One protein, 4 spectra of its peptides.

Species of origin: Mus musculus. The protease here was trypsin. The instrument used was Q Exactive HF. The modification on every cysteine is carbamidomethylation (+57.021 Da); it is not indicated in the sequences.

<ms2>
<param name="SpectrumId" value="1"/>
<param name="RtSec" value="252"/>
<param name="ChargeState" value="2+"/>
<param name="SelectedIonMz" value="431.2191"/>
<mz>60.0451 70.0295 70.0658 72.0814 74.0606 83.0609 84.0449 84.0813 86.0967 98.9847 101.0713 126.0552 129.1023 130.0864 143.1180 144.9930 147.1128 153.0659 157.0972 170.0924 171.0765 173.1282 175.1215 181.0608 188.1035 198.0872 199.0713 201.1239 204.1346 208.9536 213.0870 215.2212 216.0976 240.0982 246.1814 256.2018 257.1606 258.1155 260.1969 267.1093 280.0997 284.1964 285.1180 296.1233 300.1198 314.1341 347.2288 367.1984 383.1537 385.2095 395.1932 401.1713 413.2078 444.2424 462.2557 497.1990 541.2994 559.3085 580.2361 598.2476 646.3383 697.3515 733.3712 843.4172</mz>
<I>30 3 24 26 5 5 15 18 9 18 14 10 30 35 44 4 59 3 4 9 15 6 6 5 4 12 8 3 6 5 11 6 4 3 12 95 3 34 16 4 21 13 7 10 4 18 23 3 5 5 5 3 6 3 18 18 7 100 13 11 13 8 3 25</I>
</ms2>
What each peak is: 147.11 = y1 | 246.18 = y2 | 347.23 = y3 | 462.26 = y4 | 559.31 = y5 | 646.34 = y6 | 733.37 = y7 | 216.10 = b2 | 129.10 = y1-18 | 130.09 = y1-17 | 444.24 = y4-18 | 541.30 = y5-18 | 198.09 = b2-18 | 199.07 = b2-17 | 285.12 = b3-18 | 383.15 = b4-17 | 497.20 = b5-18 | 598.25 = b6-18 | 101.07 = a1 | 188.10 = a2 | 173.13 = internal TV-28 | 201.12 = internal TV | 213.09 = internal PD | 296.12 = internal PDT-18 | 300.12 = internal SPD | 314.13 = internal PDT | 60.05 = immonium S | 70.07 = immonium P | 72.08 = immonium V | 74.06 = immonium T | 84.04 = immonium Q-17 | 84.08 = immonium K-17
Plausible peptides:
#1 QSSPDTVK, 0.99

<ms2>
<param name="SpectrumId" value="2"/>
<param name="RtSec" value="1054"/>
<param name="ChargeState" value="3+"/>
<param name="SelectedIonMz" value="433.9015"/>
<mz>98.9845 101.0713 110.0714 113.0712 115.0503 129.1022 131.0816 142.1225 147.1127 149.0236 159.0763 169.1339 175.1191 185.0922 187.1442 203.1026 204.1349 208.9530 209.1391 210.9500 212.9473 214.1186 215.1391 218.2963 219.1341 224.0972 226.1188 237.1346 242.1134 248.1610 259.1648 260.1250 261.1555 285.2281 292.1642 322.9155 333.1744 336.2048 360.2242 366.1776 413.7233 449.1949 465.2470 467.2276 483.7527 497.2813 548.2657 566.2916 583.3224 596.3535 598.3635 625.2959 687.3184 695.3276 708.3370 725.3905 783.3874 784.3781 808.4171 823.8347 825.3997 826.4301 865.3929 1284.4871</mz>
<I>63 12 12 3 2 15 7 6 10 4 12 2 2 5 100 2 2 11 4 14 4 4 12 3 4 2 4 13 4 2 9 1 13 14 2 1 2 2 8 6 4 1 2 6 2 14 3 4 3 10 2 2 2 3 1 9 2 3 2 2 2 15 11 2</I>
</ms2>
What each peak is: 147.11 = y1 | 261.16 = y2 | 131.08 = y2^2+ | 360.22 = y3 | 497.28 = y4 | 596.35 = y5 | 725.39 = y6 | 413.72 = y7^2+ | 215.14 = b2 | 129.10 = y1-18 | 483.75 = y9-18^2+ | 187.14 = a2 | 159.08 = internal TG | 185.09 = internal TT-18 | 203.10 = internal TT | 209.14 = internal VH-28 | 214.12 = internal VN | 237.13 = internal VH | 242.11 = internal TGT-18 | 260.13 = internal TGT | 336.20 = internal VHV | 366.18 = internal EVH | 465.25 = internal EVHV | 467.23 = internal TEVH | 110.07 = immonium H
Plausible peptides:
#1 TLTGTTEVHVNK, 0.99

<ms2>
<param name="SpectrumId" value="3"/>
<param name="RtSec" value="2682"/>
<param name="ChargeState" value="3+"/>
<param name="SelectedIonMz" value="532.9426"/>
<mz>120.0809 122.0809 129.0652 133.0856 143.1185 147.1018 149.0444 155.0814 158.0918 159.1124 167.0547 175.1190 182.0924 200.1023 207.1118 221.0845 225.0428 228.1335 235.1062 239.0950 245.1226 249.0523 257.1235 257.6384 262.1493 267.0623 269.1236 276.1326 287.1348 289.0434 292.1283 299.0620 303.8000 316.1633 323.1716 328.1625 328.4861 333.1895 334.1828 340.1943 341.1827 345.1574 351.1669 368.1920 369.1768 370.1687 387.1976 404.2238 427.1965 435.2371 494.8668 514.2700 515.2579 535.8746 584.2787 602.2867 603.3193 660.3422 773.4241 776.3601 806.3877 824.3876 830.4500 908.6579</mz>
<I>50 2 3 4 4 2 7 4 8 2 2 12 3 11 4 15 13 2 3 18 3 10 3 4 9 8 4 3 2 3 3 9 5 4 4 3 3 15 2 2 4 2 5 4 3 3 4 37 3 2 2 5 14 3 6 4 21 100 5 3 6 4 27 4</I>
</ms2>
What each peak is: 175.12 = y1 | 262.15 = y2 | 333.19 = y3 | 404.22 = y4 | 603.32 = y6 | 660.34 = y7 | 773.42 = y8 | 830.45 = y9 | 200.10 = b2 | 287.13 = b3 | 824.39 = b8 | 158.09 = y1-17 | 245.12 = y2-17 | 316.16 = y3-17 | 387.20 = y4-17 | 514.27 = y5-18 | 257.64 = y5-18^2+ | 182.09 = b2-18 | 269.12 = b3-18 | 368.19 = b4-18 | 369.18 = b4-17 | 515.26 = b5-18 | 602.29 = b6-18 | 806.39 = b8-18 | 129.07 = internal GA | 207.11 = internal FS-28 | 228.13 = internal GLG | 235.11 = internal FS | 257.12 = internal GAQ | 292.13 = internal SFG | 328.16 = internal GAQA | 120.08 = immonium F
Plausible peptides:
#1 QASVFSFGLGAQAASR, 0.99

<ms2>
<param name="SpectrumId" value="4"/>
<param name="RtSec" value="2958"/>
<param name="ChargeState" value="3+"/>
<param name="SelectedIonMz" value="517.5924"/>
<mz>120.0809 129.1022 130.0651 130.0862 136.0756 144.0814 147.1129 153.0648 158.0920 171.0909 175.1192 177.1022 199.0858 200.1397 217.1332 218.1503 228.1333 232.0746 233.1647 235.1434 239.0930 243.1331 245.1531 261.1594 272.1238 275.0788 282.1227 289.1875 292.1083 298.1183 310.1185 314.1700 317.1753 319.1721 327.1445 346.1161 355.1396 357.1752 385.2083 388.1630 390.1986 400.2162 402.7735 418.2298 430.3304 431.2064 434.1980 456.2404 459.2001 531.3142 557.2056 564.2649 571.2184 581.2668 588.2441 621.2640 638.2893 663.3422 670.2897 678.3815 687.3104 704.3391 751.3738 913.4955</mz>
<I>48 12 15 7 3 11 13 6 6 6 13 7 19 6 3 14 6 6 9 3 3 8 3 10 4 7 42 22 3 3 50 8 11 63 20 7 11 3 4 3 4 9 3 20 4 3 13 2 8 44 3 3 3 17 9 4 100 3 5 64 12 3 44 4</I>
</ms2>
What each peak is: 175.12 = y1 | 319.17 = y3 | 434.20 = y4 | 581.27 = y5 | 638.29 = y6 | 751.37 = y7 | 232.07 = b2 | 346.12 = b3 | 459.20 = b4 | 588.24 = b5 | 687.31 = b6 | 158.09 = y1-17 | 621.26 = y6-17 | 571.22 = b5-17 | 670.29 = b6-17 | 431.21 = a4 | 200.14 = internal NL-28 | 228.13 = internal NL | 243.13 = internal LE | 275.08 = internal CN | 357.18 = internal NLE | 388.16 = internal CNL | 120.08 = immonium F
Plausible peptides:
#1 ACNLEVILGFDGSR, 0.99

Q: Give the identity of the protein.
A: Collagen alpha-3(VI) chain (Col6a3, E9PWQ3).